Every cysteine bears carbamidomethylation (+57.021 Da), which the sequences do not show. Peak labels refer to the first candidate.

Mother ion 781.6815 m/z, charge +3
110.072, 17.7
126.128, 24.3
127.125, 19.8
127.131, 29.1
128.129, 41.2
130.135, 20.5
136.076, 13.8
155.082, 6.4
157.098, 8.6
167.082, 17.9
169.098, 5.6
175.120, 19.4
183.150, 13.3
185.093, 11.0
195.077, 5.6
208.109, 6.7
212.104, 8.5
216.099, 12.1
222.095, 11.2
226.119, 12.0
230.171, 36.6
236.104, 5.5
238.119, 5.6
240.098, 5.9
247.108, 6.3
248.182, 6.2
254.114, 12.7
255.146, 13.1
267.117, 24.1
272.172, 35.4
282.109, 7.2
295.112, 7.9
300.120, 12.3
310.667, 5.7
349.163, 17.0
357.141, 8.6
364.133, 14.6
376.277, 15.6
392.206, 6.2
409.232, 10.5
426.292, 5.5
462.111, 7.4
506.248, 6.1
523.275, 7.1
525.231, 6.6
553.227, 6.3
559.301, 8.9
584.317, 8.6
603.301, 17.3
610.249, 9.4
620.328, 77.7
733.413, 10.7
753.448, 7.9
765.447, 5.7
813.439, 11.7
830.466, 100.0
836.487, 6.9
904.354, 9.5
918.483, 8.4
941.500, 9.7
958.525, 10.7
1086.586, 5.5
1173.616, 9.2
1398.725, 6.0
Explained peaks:
175.120	y_1
272.172	y_2
409.232	y_3
523.275	y_4
620.328	y_5
310.667	y_5(2+)
733.413	y_6
830.466	y_7
958.525	y_8
1086.586	y_9
1173.616	y_10
1398.725	y_13
295.112	b_2
255.146	y_2-17
392.206	y_3-17
506.248	y_4-17
603.301	y_5-17
813.439	y_7-17
941.500	y_8-17
364.133	b_3-18
904.354	b_9-98
267.117	a_2
155.082	int. GP
157.098	int. SP-28
167.082	int. SP-18
169.098	int. PA
185.093	int. SP
212.104	int. PN
216.099	int. SQ
226.119	int. QP
282.109	int. PSD-18
300.120	int. PSD
349.163	int. PNH
357.141	int. PSDG
525.231	int. PSDGPA
559.301	int. PLPNH
110.072	imm H
136.076	imm Y
Best hit: MYSPS[+79.9663]PSDGPASQQPLPNHPR, 0.45; or MYS[+79.9663]PSPSDGPASQQPLPNHPR, 0.40; or MYSPSPS[+79.9663]DGPASQQPLPNHPR, 0.15
Protein match: Protein transport protein Sec16A (Sec16a, E9QAT4) | Organism: Mus musculus | Observed mass: 2342.023 Da

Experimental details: Derived from Mus musculus. The sample: strain: C57BL/6J; material: pancreatic islets.